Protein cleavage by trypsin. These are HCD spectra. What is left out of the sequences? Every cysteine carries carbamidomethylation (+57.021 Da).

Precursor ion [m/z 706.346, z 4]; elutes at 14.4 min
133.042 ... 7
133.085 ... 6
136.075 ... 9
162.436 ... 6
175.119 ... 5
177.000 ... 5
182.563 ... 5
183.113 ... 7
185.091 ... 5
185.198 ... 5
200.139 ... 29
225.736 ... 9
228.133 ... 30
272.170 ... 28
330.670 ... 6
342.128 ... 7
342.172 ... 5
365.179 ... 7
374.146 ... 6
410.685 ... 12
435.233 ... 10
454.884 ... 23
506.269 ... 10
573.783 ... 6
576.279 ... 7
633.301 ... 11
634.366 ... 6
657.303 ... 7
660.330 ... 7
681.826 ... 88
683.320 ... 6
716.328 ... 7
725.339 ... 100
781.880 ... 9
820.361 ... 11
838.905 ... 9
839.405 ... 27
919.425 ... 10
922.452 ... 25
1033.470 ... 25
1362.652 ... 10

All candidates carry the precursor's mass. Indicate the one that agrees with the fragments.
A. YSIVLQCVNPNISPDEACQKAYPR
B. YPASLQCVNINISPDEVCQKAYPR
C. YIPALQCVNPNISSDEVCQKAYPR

B, sequence YPASLQCVNINISPDEVCQKAYPR. b and y ions matched to peaks: 6 for A, 17 for B and 7 for C.

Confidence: 0.98
Fragment annotation:
y_1: 175.12
y_2: 272.17
y_3: 435.23
y_4: 506.27
y_5: 634.37
y_7: 922.45
y_10^2: 633.30
y_11: 1362.65
y_11^2: 681.83
y_11^3: 454.88
y_12^2: 725.34
y_13^2: 781.88
y_14^2: 838.91
b_6: 660.33
b_7: 820.36
b_8: 919.43
b_9: 1033.47
y_12-H2O^2: 716.33
int. SP: 185.09
int. KA: 200.14
int. NI: 228.13
int. PDE: 342.13
int. CVN: 374.15
int. PASLQC: 657.30
C(cam) immonium: 133.04
Y immonium: 136.08